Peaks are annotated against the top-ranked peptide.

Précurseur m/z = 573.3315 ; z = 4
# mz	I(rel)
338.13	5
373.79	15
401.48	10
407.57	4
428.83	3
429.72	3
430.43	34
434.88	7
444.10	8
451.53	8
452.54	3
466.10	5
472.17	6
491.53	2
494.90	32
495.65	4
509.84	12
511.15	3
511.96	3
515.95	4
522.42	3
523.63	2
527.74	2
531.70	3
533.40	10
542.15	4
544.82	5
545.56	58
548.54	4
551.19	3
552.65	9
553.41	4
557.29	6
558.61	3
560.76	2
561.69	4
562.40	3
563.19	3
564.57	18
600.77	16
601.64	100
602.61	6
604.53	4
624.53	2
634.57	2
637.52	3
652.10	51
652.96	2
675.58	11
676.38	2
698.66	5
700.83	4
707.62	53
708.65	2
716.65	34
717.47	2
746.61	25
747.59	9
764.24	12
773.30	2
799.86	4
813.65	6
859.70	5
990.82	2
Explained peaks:
451.53,y1+ +K(tmtpro)
707.62,y3+ +QQ
601.64,y8++
401.48,y8+++
652.10,y9++ +T
716.65,y10++ +E
491.53,b2+ +(tmtpro)-DA
604.53,b3+ +L
675.58,b4+ +A
746.61,b5+ +A
373.79,b5++
859.70,b6+ +L
430.43,b6++
494.90,b7++ +E
545.56,b8++ +T
764.24,y11-H2O++
452.54,y1+ 13C
676.38,b4+ 13C
708.65,y3+ 13C
747.59,b5+ 13C
Interpretation: (tmtpro)-DALAALETPGRPSQQK(tmtpro)
Probability: 99%
Theoretical neutral mass: 2289.2938 Da | Intensity explained: 69% | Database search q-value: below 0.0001 | Protein's organism: Homo sapiens | Precursor neutral mass: 2289.297 Da | Order not shown by the fragments: D1-A2, P9-S13

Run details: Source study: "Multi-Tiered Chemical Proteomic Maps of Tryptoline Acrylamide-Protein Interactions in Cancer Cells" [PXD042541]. Sample from Homo sapiens. Sample conditions: strain: Ramos; material: cells. Digestion was done with trypsin. Precursors were fragmented using CID. Low-resolution MS/MS; allow 0.5 m/z on fragment masses.